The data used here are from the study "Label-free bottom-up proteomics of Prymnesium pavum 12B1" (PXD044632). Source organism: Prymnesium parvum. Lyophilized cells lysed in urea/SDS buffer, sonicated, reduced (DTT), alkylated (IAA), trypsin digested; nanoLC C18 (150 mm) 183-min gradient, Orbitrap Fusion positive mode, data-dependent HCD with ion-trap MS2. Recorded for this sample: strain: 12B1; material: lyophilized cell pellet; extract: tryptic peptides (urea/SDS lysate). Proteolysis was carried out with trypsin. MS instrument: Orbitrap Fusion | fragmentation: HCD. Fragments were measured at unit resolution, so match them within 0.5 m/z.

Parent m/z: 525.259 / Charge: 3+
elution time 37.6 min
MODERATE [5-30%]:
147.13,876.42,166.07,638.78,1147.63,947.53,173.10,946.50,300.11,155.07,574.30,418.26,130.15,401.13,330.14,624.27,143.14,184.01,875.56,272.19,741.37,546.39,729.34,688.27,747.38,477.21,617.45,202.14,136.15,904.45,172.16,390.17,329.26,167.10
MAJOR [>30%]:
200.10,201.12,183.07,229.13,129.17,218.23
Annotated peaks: {"y1 +K": 147.13, "y2 +A": 218.23, "y4 +AE": 418.26, "y5 +K": 546.39, "y6 +A": 617.45, "y8 +EE": 875.56, "y9 +A": 946.50, "y12(2+) +EAE": 638.78, "y13(2+) +V": 688.27, "b2 +AQ": 200.10, "y1-18": 129.17, "y3-18": 329.26, "y3-17": 330.14, "y4-17": 401.13, "b2-17": 183.07, "a2": 172.16}
Best hit: AQVEAEAEEAKAEAK
Reliability: near certain
Next best: nothing close
PTMs: none | Bonds covered: 9 of 14 | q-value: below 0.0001 | Source protein: ADF-H domain-containing protein (AB1Y20_016788, A0AB34IB35) | Protein positions: 298-312